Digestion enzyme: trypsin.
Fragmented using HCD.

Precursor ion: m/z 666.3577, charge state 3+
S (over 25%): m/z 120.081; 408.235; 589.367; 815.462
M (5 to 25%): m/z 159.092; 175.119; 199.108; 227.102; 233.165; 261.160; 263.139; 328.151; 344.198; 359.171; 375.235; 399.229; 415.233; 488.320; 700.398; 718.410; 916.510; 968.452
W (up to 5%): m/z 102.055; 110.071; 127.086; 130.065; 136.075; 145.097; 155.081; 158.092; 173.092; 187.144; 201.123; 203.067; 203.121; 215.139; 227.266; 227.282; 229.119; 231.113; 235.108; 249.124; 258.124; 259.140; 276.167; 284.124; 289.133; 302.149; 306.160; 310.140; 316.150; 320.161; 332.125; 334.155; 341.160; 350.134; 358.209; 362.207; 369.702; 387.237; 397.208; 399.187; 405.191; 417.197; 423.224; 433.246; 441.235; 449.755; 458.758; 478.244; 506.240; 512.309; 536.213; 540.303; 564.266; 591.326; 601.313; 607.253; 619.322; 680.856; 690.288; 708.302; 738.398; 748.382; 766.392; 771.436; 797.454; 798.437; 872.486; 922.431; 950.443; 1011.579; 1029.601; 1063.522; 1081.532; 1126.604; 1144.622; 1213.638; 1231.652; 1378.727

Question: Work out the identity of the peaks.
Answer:
102.055,immonium E
120.081,immonium F
145.097,internal-TA-CO
155.081,internal-TA-H2O
158.092,y1-NH3
159.092,immonium W
173.092,internal-TA
175.119,y1
187.144,internal-LT-CO
199.108,internal-TP
201.123,internal-VT
203.067,internal-SD
215.139,internal-LT
227.102,internal-PE
229.119,internal-DL
231.113,internal-FT-H2O
233.165,a2
235.108,internal-FS
249.124,internal-FT
258.124,internal-AW
259.140,y2-NH3
261.160,b2
276.167,y2
302.149,internal-FTA-H2O
306.160,internal-WF-CO
310.140,internal-TPE-H2O
316.150,internal-SDL
320.161,internal-FTA
328.151,internal-TPE
332.125,internal-FSD-H2O
334.155,internal-WF
341.160,internal-TAW-H2O
344.198,b3-H2O
350.134,internal-FSD
358.209,y3-NH3
359.171,internal-TAW
362.207,b3
375.235,y3
399.229,y7-H2O²⁺
405.191,internal-AWF
408.235,y7²⁺
415.233,b4-H2O
417.197,internal-SDLT
433.246,b4
441.235,internal-LTPE
449.755,y8-H2O²⁺
458.758,y8²⁺
488.320,y4
506.240,internal-FTAW
536.213,internal-WFSD
540.303,internal-PETLV
589.367,y5
591.326,a5
601.313,b5-H2O
619.322,b5
680.856,y12-H2O²⁺
700.398,y6-H2O
718.410,y6
738.398,a6
748.382,b6-H2O
766.392,b6
797.454,y7-H2O
798.437,y7-NH3
815.462,y7
916.510,y8
950.443,b8-H2O
968.452,b8
1011.579,y9-H2O
1029.601,y9
1063.522,b9-H2O
1081.532,b9
1126.604,y10-H2O
1144.622,y10
1213.638,y11-H2O
1231.652,y11
1378.727,y12

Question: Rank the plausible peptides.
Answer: LFTAWFSDLTPETLVTR, probability 90%